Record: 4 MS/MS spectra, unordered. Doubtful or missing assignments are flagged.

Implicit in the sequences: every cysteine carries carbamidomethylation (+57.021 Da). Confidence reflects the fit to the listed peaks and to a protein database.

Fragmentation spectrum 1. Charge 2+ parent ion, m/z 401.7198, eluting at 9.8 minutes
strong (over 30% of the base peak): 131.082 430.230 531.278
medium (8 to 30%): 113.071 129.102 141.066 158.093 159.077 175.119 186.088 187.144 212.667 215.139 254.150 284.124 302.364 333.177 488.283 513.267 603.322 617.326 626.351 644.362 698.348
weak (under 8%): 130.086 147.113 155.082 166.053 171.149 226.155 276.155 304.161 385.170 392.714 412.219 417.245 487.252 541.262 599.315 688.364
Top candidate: GTLTPGEK
Match confidence: almost certain
Alternative assignments: nothing close
Ion assignments:
- y1, 147.11
- y2, 276.16
- y3, 333.18
- y4, 430.23
- y5, 531.28
- y6, 644.36
- b2, 159.08
- y1-H2O, 129.10
- y1-NH3, 130.09
- y4-H2O, 412.22
- y5-H2O, 513.27
- y6-H2O, 626.35
- b2-H2O, 141.07
- b3-H2O, 254.15
- a2, 131.08
- p-H2O 2+, 392.71
- int(PG), 155.08
- int(TL-CO), 187.14
- int(TL), 215.14
- int(PGE), 284.12
- int(TPGE), 385.17

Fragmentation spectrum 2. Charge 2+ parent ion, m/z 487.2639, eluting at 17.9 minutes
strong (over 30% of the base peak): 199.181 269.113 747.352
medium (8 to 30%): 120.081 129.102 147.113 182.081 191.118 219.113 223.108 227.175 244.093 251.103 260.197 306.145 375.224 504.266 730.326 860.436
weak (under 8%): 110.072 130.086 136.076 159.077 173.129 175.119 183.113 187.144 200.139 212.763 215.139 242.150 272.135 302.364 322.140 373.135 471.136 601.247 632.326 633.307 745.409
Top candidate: LINEEDIK
Match confidence: about even
Alternative assignments: LINEEDLK (about even)
Ion assignments for the leading candidate:
- y1, 147.11
- y2, 260.20
- y3, 375.22
- y4, 504.27
- y5, 633.31
- y6, 747.35
- y7, 860.44
- b2, 227.18
- y1-H2O, 129.10
- y1-NH3, 130.09
- y6-NH3, 730.33
- a2, 199.18
- int(NE), 244.09
- int(NEE), 373.14

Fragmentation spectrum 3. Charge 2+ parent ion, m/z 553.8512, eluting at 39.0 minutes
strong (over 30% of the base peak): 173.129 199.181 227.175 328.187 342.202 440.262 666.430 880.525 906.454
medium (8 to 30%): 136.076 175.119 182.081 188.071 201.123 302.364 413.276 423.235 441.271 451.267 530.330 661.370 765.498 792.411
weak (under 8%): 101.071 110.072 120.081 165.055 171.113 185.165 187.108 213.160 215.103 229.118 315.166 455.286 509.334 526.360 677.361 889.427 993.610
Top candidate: ILDVLLPPAR
Match confidence: almost certain
Alternative assignments: nothing close
Ion assignments:
- y1, 175.12
- y4, 440.26
- y6, 666.43
- y7, 765.50
- y8, 880.53
- y9, 993.61
- b2, 227.18
- b3, 342.20
- b4, 441.27
- y4-NH3, 423.24
- a2, 199.18
- a4, 413.28
- int(VL-CO), 185.17
- int(DV-CO), 187.11
- int(VL), 213.16
- int(DV), 215.10
- int(LD), 229.12
- int(LDV), 328.19
Probable co-eluting peptide: TVNMMELIR, charge 2, m/z 553.79; its peaks: b2 201.12, b3 315.17, y4 530.33, y5 661.37, y6 792.41, y7 906.45

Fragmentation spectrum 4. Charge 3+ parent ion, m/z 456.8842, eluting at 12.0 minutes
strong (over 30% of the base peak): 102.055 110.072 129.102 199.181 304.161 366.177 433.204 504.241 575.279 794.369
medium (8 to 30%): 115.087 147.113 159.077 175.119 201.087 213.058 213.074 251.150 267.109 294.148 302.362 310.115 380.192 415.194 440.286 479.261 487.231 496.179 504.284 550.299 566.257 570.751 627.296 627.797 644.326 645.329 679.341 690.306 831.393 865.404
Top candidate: VEHLAEDAAEER
Match confidence: almost certain
Alternative assignments: nothing close
Ion assignments:
- y1, 175.12
- y2, 304.16
- y3, 433.20
- y4, 504.24
- y5, 575.28
- y6, 690.31
- b3, 366.18
- b4, 479.26
- b5, 550.30
- b6, 679.34
- b7, 794.37
- b8, 865.40
- y3-H2O, 415.19
- int(AE), 201.09
- int(HL), 251.15
- int(EH), 267.11
- int(EHL), 380.19
- immonium E, 102.06
- immonium H, 110.07

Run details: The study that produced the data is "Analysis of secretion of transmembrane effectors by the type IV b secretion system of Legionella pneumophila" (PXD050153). Species sampled: Legionella pneumophila. Digestion: trypsin. Instrument and fragmentation method: Q Exactive, HCD.